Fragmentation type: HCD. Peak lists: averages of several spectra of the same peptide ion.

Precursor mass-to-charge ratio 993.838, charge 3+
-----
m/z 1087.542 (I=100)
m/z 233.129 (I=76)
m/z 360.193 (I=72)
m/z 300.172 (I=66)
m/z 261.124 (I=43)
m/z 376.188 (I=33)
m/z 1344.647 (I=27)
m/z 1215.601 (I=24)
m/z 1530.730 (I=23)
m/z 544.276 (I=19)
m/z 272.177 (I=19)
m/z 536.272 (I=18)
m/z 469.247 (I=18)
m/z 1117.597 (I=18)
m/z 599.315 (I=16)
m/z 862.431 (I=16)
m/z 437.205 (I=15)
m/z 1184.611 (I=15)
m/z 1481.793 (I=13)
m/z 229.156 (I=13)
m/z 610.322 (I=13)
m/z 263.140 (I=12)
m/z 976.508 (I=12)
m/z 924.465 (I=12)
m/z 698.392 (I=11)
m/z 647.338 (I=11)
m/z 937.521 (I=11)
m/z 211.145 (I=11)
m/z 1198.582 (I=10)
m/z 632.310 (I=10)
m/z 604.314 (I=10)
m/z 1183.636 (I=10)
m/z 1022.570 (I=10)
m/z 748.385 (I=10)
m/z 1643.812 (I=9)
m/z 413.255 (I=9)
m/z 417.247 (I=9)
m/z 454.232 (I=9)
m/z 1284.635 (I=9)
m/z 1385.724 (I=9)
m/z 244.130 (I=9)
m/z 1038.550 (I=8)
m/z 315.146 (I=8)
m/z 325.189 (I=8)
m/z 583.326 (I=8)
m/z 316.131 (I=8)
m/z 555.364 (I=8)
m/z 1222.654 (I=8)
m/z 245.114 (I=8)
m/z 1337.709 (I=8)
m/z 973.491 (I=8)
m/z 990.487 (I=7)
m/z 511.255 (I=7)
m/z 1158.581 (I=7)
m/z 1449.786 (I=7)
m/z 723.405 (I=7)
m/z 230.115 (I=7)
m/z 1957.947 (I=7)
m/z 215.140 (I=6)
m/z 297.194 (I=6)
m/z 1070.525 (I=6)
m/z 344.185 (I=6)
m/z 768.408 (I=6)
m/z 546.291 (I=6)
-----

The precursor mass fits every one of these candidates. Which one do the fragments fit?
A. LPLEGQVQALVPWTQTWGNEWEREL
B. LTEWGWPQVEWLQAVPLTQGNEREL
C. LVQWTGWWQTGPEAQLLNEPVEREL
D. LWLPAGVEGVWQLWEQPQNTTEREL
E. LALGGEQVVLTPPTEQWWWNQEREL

D - LWLPAGVEGVWQLWEQPQNTTEREL.

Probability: 99%
Fragment annotation:
- y3, 417.25
- y4, 546.29
- y5, 647.34
- y6, 748.39
- y7, 862.43
- y8, 990.49
- y9, 1087.54
- y9^2+, 544.28
- y10, 1215.60
- y11, 1344.65
- y12, 1530.73
- y13, 1643.81
- y15, 1957.95
- b2, 300.17
- b3, 413.26
- b10, 1022.57
- b13, 1449.79
- y9-NH3, 1070.53
- y10-NH3, 1198.58
- a2, 272.18
- int(LP), 211.15
- int(WQ), 315.15
- int(WE), 316.13
- int(PAGV), 325.19
- int(PAGVE), 454.23
- int(PAGVEG), 511.26